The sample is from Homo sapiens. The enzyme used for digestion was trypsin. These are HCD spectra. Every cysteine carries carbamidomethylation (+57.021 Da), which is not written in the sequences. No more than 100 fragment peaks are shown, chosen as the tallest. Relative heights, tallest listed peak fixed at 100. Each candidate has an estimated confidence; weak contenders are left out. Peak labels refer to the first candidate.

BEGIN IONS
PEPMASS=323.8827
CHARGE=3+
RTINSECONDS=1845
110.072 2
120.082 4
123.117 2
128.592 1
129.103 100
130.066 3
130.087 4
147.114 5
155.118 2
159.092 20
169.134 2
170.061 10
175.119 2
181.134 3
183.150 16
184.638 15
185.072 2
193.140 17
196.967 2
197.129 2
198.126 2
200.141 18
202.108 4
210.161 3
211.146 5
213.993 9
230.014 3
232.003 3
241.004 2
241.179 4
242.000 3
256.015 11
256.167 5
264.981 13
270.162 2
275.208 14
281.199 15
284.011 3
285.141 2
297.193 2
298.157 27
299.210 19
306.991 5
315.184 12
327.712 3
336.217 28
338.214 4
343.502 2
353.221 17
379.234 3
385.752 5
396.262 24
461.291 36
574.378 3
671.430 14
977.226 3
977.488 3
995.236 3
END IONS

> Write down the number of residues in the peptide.
8 amino acid residues.

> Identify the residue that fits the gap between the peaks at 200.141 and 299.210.
The spacing of 99.069 matches valine (V), whose residue mass is 99.068.

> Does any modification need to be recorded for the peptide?
No, none to report.

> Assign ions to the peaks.
* 129.103 = y1-H2O
* 130.087 = y1-NH3
* 147.114 = y1
* 159.092 = immonium W
* 200.141 = b2
* 275.208 = y2
* 281.199 = b3-H2O
* 299.210 = b3
* 336.217 = y5++
* 379.234 = b4-NH3
* 385.752 = y6++
* 396.262 = b4
* 461.291 = y3
* 574.378 = y4
* 671.430 = y5

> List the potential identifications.
AKVPIWKK
Confidence in the match: near certain
Other candidates: none close

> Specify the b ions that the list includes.
b2, b3 and b4.